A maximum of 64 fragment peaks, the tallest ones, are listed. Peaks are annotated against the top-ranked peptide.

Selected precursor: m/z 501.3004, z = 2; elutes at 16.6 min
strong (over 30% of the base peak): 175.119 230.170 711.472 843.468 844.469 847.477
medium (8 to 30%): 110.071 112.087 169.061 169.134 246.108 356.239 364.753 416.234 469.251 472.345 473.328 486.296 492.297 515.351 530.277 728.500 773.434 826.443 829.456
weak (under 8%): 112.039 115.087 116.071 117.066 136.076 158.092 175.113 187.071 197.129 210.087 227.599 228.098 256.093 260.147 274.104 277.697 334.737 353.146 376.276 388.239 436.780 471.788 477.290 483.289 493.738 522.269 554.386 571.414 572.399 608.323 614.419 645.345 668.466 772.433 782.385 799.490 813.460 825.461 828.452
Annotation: 175.12 = y1 | 728.50 = y4 | 364.75 = y4++ | 436.78 = y6++ | 187.07 = b2 | 274.10 = b3 | 158.09 = y1-NH3 | 515.35 = y2-NH3 | 614.42 = y3-NH3 | 711.47 = y4-NH3 | 356.24 = y4-NH3++ | 169.06 = b2-H2O | 256.09 = b3-H2O | 353.15 = b4-H2O | 246.11 = a3 | 492.30 = precursor-H2O++ | 554.39 = internal PVK[+229.1629] | 112.09 = R-NH3 immonium | 230.17 = cleaved tag
Candidates: {"[+42.0106]-SGSPVK[+229.1629]R": "90%"}
Mods: acetylation on the N-terminus and a TMT 6/10/11-plex tag on K6
Chemical formula: C40[13C]4H77N12[15N]O13
Matched intensity: 39%
Backbone bonds with an ion: 4 of 6
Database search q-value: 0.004
From protein: Transaldolase (Taldo1, Q93092)
Protein's organism: Mus musculus
Order not fixed by the main ion series: P4-K6

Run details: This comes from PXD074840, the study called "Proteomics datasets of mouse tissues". Origin (species): Mus musculus. Tissue lysis in RIPA, acetone precipitation, trypsin digestion, TMT11plex labelling, ZIC-HILIC glycopeptide enrichment; Vanquish Neo nanoLC, Orbitrap Exploris 240, DDA stepped HCD. Sample conditions: strain: C57BL/6N; sex: male and female mixed in TMT set. Proteins were digested with trypsin. Acquisition: HCD on Orbitrap Exploris 240.